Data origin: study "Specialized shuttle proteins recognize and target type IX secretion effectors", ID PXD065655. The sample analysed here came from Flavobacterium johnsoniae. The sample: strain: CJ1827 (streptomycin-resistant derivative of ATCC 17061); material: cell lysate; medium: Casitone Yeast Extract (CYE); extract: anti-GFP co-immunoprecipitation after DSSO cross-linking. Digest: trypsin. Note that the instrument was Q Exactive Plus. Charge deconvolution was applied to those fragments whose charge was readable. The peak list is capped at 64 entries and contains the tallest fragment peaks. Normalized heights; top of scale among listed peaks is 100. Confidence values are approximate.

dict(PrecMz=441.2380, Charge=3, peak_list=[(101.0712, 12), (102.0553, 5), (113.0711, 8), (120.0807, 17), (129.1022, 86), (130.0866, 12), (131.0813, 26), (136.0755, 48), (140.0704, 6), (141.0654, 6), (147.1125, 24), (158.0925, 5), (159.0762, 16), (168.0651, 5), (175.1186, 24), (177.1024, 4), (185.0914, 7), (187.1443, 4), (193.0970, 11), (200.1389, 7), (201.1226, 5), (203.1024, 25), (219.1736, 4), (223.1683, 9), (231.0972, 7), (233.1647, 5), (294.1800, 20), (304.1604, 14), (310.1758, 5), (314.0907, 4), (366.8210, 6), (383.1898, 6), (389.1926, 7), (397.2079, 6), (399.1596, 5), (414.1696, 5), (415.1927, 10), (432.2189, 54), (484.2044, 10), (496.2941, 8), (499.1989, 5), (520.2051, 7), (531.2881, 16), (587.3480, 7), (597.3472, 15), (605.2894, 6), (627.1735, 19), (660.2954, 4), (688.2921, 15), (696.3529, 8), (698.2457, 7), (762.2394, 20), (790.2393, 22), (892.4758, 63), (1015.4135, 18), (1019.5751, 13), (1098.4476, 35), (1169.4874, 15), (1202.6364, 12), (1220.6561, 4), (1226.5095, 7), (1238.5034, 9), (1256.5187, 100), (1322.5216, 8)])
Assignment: TEAKPVE(cam)ISYK
Confidence in the match: leaning, 75%
Measured neutral mass: 1320.692 Da
Assignments:
129.1022,y1-H2O
892.4758,y7
136.0755,imm(Y)
203.1024,a2
147.1125,y1
1202.6364,y10-H2O
130.0866,y1-NH3
696.3529,y5
231.0972,b2
383.1898,int PVE(cam)
397.2079,y3
310.1758,y2
102.0553,imm(E)
1220.6561,y10